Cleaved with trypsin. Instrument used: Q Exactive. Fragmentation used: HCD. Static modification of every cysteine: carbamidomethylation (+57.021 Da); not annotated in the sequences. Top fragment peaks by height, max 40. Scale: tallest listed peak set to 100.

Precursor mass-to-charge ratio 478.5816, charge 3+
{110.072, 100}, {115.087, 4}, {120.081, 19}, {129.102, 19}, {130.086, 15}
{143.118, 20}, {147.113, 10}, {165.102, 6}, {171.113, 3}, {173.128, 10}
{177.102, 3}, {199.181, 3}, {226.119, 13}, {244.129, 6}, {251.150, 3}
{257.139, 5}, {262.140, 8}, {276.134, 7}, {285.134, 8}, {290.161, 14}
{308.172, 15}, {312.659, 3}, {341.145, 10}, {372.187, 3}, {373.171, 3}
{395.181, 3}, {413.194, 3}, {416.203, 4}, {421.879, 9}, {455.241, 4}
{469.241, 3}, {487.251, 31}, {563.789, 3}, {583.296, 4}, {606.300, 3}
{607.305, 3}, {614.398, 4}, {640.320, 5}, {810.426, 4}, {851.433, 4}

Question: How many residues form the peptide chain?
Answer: The peptide has 12 residues.

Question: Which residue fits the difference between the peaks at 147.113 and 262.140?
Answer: It works out to 115.027, which fits aspartate (D) (residue mass 115.027).

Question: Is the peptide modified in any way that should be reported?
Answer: The answer is no.

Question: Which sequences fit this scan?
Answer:
1. GLHFQINHPQDK - 99%

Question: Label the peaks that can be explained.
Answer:
ion	m/z
y1	147.11
y2	262.14
y4	487.25
y4++	244.13
y5++	312.66
y7	851.43
y9++	563.79
y10+++	421.88
b2	171.11
b3	308.17
b4	455.24
b5	583.30
b7	810.43
y1-H2O	129.10
y1-NH3	130.09
y3-H2O	372.19
y3-NH3	373.17
y4-H2O	469.24
y5-H2O	606.30
b3-H2O	290.16
a2	143.12
int PQ	226.12
int LH	251.15
int HF-CO	257.14
int FQ	276.13
int HF	285.13
int PQD	341.15
int HFQ	413.19
imm(H)	110.07
imm(F)	120.08